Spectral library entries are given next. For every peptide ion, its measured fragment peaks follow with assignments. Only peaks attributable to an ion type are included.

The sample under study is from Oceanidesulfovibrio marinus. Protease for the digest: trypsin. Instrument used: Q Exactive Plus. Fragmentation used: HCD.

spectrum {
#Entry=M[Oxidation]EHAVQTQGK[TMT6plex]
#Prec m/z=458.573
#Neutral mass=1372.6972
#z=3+
|| mz || Abundance || Annotation ||
|| 101.07 || 24 || imm Q ||
|| 110.07 || 23 || imm H ||
|| 213.09 || 4 || b2-CH4SO ||
|| 217.15 || 8 || y2^2 ||
|| 230.17 || 23 || tag ion ||
|| 259.07 || 4 || b2-H2O ||
|| 338.15 || 3 || int EHA ||
|| 376.27 || 20 || y1 ||
|| 398.18 || 8 || b7-H2O^2 ||
|| 407.18 || 3 || b7^2 ||
|| 414.14 || 10 || b3 ||
|| 415.29 || 4 || y2-H2O ||
|| 421.18 || 6 || b4-CH4SO ||
|| 433.30 || 100 || y2 ||
|| 436.23 || 6 || int HAVQ ||
|| 485.18 || 19 || b4 ||
|| 520.25 || 5 || b5-CH4SO ||
|| 544.33 || 22 || y3-NH3 ||
|| 556.26 || 4 || a5 ||
|| 561.35 || 18 || y3 ||
|| 584.25 || 27 || b5 ||
|| 648.31 || 4 || b6-CH4SO ||
|| 662.40 || 6 || y4 ||
|| 712.31 || 14 || b6 ||
}
Match probability: 95%

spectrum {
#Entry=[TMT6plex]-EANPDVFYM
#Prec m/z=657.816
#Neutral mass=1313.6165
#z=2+
|| mz || Abundance || Annotation ||
|| 104.05 || 2 || imm M ||
|| 120.08 || 50 || imm F ||
|| 136.08 || 100 || imm Y ||
|| 150.06 || 7 || y1 ||
|| 185.09 || 1 || int PD-CO ||
|| 213.09 || 12 || int PD ||
|| 219.15 || 2 || int VF-CO ||
|| 230.17 || 8 || tag ion ||
|| 247.14 || 1 || int VF ||
|| 283.14 || 16 || int FY-CO ||
|| 311.14 || 5 || int FY ||
|| 312.16 || 2 || int PDV ||
|| 313.12 || 18 || y2 ||
|| 359.21 || 3 || b1 ||
|| 430.25 || 3 || b2 ||
|| 516.30 || 1 || a3 ||
|| 544.29 || 25 || b3 ||
|| 756.37 || 43 || b5 ||
|| 827.45 || 3 || a6 ||
|| 855.44 || 28 || b6 ||
|| 974.51 || 3 || a7 ||
|| 1002.51 || 12 || b7 ||
}
Match probability: 99%

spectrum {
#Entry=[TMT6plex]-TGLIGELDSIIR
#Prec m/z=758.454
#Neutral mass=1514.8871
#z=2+
|| mz || Abundance || Annotation ||
|| 102.06 || 9 || imm E ||
|| 158.09 || 10 || y1-NH3 ||
|| 175.12 || 76 || y1 ||
|| 230.17 || 91 || tag ion ||
|| 271.18 || 20 || y2-NH3 ||
|| 331.22 || 18 || b1 ||
|| 388.24 || 14 || b2 ||
|| 473.33 || 20 || a3 ||
|| 488.32 || 100 || y4 ||
|| 499.29 || 39 || y9-H2O^2 ||
|| 501.32 || 27 || b3 ||
|| 555.83 || 21 || y10-H2O^2 ||
|| 614.41 || 20 || b4 ||
|| 671.43 || 16 || b5 ||
|| 716.43 || 15 || y6 ||
|| 749.45 || 26 || precursor-H2O^2 ||
|| 800.47 || 23 || b6 ||
|| 902.49 || 18 || y8 ||
|| 997.57 || 20 || y9-H2O ||
|| 1015.58 || 12 || y9 ||
|| 1028.58 || 50 || b8 ||
|| 1110.65 || 12 || y10-H2O ||
|| 1115.61 || 11 || b9 ||
|| 1185.68 || 17 || y11 ||
|| 1228.70 || 8 || b10 ||
|| 1341.78 || 10 || b11 ||
}
Match probability: 99%